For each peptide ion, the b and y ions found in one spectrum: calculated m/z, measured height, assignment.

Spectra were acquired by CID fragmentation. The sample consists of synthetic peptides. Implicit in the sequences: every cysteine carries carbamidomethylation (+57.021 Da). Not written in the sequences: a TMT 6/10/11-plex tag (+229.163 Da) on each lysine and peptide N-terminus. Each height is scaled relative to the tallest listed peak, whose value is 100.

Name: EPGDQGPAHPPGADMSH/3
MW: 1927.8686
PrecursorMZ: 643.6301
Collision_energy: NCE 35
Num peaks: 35
243.109 9 y2
245.092 2 y4^2
357.647 4 y7^2
359.213 15 b1
374.149 14 y3
406.174 27 y8^2
456.266 4 b2
474.703 13 y9^2
489.176 6 y4
510.222 2 y10^2
513.287 5 b3
558.748 5 y11^2
559.775 61 b9^2
560.213 30 y5
587.259 14 y12^2
608.301 35 b10^2
617.235 18 y6
628.314 100 b4
651.288 2 y13^2
656.828 2 b11^2
714.288 17 y7
720.857 5 b13^2
737.312 3 y15^2
756.373 6 b5
778.371 74 b14^2
785.839 14 y16^2
811.340 97 y8
813.394 26 b6
843.891 34 b15^2
887.407 75 b16^2
910.447 2 b7
948.399 5 y9
981.484 35 b8
1118.543 20 b9
1416.596 1 y14

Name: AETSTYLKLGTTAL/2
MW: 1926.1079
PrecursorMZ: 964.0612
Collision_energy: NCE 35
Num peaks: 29
301.207 5 b1
430.250 19 b2
531.298 10 b3
575.340 2 y6
604.876 2 y9^2
618.330 9 b4
655.400 3 y10^2
676.895 100 b8^2
698.916 2 y11^2
719.377 31 b5
733.437 77 b9^2
749.440 3 y12^2
761.948 52 b10^2
812.472 69 b11^2
813.961 16 y13^2
862.995 85 b12^2
882.441 22 b6
898.514 91 b13^2
932.598 69 y7
995.525 19 b7
1045.682 16 y8
1208.745 11 y9
1309.793 10 y10
1352.783 11 b8
1396.825 9 y11
1465.867 3 b9
1497.873 10 y12
1522.888 2 b10
1626.915 6 y13

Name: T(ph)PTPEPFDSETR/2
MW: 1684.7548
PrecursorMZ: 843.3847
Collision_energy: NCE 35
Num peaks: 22
276.167 6 y2
377.672 3 y6^2
411.184 42 b1
490.720 5 y8^2
492.241 28 y4
589.770 2 y10^2
607.268 3 y5
609.285 4 b3
638.296 2 y11^2
706.337 2 b4
754.337 15 y6
835.380 18 b5
851.389 15 y7
932.433 2 b6
980.432 2 y8
1077.485 26 y9
1079.501 2 b7
1178.532 2 y10
1194.528 17 b8
1275.585 100 y11
1410.603 4 b10
1511.650 1 b11

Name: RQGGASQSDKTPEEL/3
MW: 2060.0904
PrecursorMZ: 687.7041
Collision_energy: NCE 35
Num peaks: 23
350.209 5 b5^2
386.271 5 b1
393.725 5 b6^2
457.754 19 b7^2
487.240 29 y4
501.270 12 b8^2
558.783 100 b9^2
574.306 2 y8^2
588.288 7 y5
628.373 5 b4
638.335 26 y9^2
699.410 5 b5
737.412 40 b10^2
774.391 31 y13^2
786.442 5 b6
787.936 67 b11^2
900.984 31 b13^2
914.501 5 b7
945.545 60 y6
965.505 12 b14^2
1060.572 7 y7
1116.560 19 b9
1147.604 7 y8

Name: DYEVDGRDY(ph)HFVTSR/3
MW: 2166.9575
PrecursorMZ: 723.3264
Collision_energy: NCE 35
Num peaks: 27
262.151 2 y2
345.197 8 b1
363.199 9 y3
462.267 5 y4
495.216 2 y7^2
508.260 3 b2
532.764 5 b7^2
552.729 2 y8^2
590.278 14 b8^2
609.336 8 y5
630.780 5 y9^2
637.303 19 b3
659.290 90 y10^2
711.792 13 b9^2
736.371 4 b4
746.394 4 y6
766.338 15 y12^2
780.322 10 b10^2
830.859 1 y13^2
851.398 100 b5
853.856 16 b11^2
903.390 14 b12^2
908.420 2 b6
912.391 10 y14^2
989.424 11 y7
997.430 5 b14^2
1104.451 4 y8

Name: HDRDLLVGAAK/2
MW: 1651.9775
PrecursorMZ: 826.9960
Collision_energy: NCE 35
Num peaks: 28
367.229 7 b1
376.276 34 y1
433.738 2 b5^2
447.313 16 y2
482.256 41 b2
490.280 1 b6^2
518.350 9 y3
539.814 3 b7^2
568.325 6 b8^2
575.371 49 y4
586.372 100 y9^2
603.843 2 b9^2
638.357 15 b3
639.362 11 b10^2
643.885 18 y10^2
674.440 24 y5
753.384 46 b4
787.524 21 y6
866.468 4 b5
900.608 51 y7
979.552 16 b6
1015.635 20 y8
1078.621 24 b7
1135.642 6 b8
1171.736 33 y9
1206.679 18 b9
1277.716 26 b10
1286.763 2 y10

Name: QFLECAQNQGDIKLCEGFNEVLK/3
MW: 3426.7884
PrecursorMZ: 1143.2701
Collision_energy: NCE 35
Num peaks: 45
358.229 5 b1
376.276 13 y1
489.360 8 y2
505.297 13 b2
588.428 8 y3
618.381 10 b3
662.842 2 y9^2
717.471 3 y4
719.384 4 y10^2
747.424 24 b4
831.514 14 y5
898.013 16 y11^2
907.455 14 b5
954.555 100 y12^2
978.492 14 b6
996.025 31 b13^2
1012.069 12 y13^2
1035.604 27 y7
1040.579 18 y14^2
1052.567 12 b14^2
1104.609 6 y15^2
1106.550 15 b7
1161.630 7 y16^2
1164.646 3 y8
1197.103 16 b16^2
1220.593 10 b8
1225.659 11 y17^2
1261.178 16 y18^2
1299.148 13 b18^2
1324.677 16 y9
1341.193 30 y19^2
1348.652 11 b9
1356.170 4 b19^2
1405.673 32 b10
1420.691 17 b20^2
1437.761 16 y10
1462.257 16 y21^2
1470.225 22 b21^2
1520.700 49 b11
1526.767 16 b22^2
1535.791 33 y22^2
1633.784 11 b12
1795.019 3 y11
1908.103 3 y12
1991.042 1 b13

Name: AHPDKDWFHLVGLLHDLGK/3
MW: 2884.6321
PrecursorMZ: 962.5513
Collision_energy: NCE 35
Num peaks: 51
301.207 7 b1
331.208 7 y4^2
376.276 59 y1
399.737 5 y5^2
433.297 14 y2
438.266 14 b2
456.279 7 y6^2
504.306 7 b5^2
535.319 5 b3
541.332 2 y8^2
546.381 45 y3
561.819 23 b6^2
590.866 9 y9^2
647.408 11 y10^2
650.346 27 b4
654.859 9 b7^2
661.408 27 y4
715.938 18 y11^2
728.393 23 b8^2
789.472 14 y12^2
796.922 41 b9^2
798.467 75 y5
853.464 59 b10^2
882.512 20 y13^2
902.999 43 b11^2
911.551 84 y6
931.509 100 b12^2
940.025 86 y14^2
988.051 23 b13^2
1007.604 7 b5
1024.635 11 y7
1044.593 68 b14^2
1081.657 50 y8
1113.123 25 b15^2
1118.654 50 y15^2
1122.631 27 b6
1170.636 43 b16^2
1176.167 5 y16^2
1180.725 27 y9
1224.694 48 y17^2
1227.178 20 b17^2
1255.689 20 b18^2
1293.223 9 y18^2
1293.809 20 y10
1308.710 7 b7
1430.868 7 y11
1455.779 9 b8
1577.937 2 y12
1592.837 5 b9
1764.016 5 y13
1804.990 2 b11

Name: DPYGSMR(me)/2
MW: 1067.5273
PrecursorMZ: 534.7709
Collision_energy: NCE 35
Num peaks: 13
189.135 10 y1
320.175 2 y2
345.197 74 b1
362.676 1 y6^2
407.207 1 y3
442.250 3 b2
464.229 4 y4
605.313 4 b3
627.292 2 y5
662.335 4 b4
724.345 100 y6
749.367 12 b5
880.407 14 b6

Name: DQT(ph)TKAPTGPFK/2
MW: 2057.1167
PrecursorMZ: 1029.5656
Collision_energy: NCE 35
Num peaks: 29
345.197 9 b1
376.276 10 y1
473.256 6 b2
473.782 1 y7^2
620.397 13 y3
640.836 1 b7^2
652.411 2 y8^2
654.270 4 b3
677.418 19 y4
691.360 1 b8^2
702.934 8 y9^2
719.871 2 b9^2
755.317 2 b4
768.397 2 b10^2
778.466 7 y5
793.441 6 y10^2
841.931 23 b11^2
857.471 23 y11^2
875.519 100 y6
946.556 37 y7
1112.575 15 b5
1183.612 47 b6
1303.814 19 y8
1381.713 3 b8
1404.861 40 y9
1438.734 4 b9
1585.875 3 y10
1682.855 5 b11
1713.934 3 y11

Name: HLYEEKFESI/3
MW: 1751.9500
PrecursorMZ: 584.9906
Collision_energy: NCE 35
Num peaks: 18
219.134 10 y2
322.192 4 b3^2
348.177 1 y3
367.229 3 b1
386.713 14 b4^2
451.234 12 b5^2
480.313 8 b2
495.245 6 y4
555.798 3 y7^2
629.863 74 b6^2
637.329 1 y8^2
643.377 7 b3
703.398 47 b7^2
767.919 100 b8^2
772.419 3 b4
811.435 14 b9^2
852.503 3 y5
981.545 3 y6

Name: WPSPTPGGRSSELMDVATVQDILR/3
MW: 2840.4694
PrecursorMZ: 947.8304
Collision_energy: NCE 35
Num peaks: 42
401.287 7 y3
416.250 13 b1
516.314 1 y4
583.319 3 b9^2
600.334 3 b3
626.835 1 b10^2
644.373 2 y5
670.351 2 b11^2
687.376 1 y12^2
734.873 4 b12^2
743.441 2 y6
751.898 1 y13^2
791.415 3 b13^2
795.414 1 y14^2
798.435 7 b5
838.930 2 y15^2
844.489 5 y7
856.935 5 b14^2
895.488 2 b6
914.448 39 b15^2
915.526 41 y8
916.980 16 y16^2
963.983 3 b16^2
974.002 1 y18^2
999.501 5 b17^2
1009.530 1 b8
1014.594 31 y9
1022.528 5 y19^2
1050.025 3 b18^2
1099.559 2 b19^2
1121.578 8 y21^2
1129.621 5 y10
1163.589 1 b20^2
1165.094 3 y22^2
1165.632 2 b9
1213.621 100 y23^2
1221.102 20 b21^2
1260.662 3 y11
1277.644 2 b22^2
1334.186 6 b23^2
1373.746 4 y12
1676.852 1 y15

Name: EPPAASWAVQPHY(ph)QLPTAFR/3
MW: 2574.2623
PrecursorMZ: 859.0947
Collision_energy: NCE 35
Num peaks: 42
322.187 3 y2
359.213 20 b1
393.224 4 y3
416.737 1 y7^2
456.266 3 b2
494.272 2 y4
538.252 1 y8^2
553.318 2 b3
591.325 44 y5
606.782 25 y9^2
624.355 9 b4
655.308 100 y10^2
695.393 18 b5
704.409 11 y6
719.337 12 y11^2
750.893 9 b12^2
768.872 10 y12^2
782.425 25 b6
804.390 14 y13^2
832.468 77 y7
872.408 7 b13^2
897.430 1 y14^2
936.438 19 b14^2
940.946 4 y15^2
968.504 10 b7
976.464 3 y16^2
992.980 37 b15^2
1011.983 5 y17^2
1039.541 23 b8
1041.506 5 b16^2
1060.509 17 y18^2
1075.497 18 y8
1092.030 6 b17^2
1109.036 51 y19^2
1127.548 4 b18^2
1138.609 42 b9
1201.083 3 b19^2
1212.556 14 y9
1266.668 41 b10
1309.609 45 y10
1536.736 3 y12
1607.773 1 y13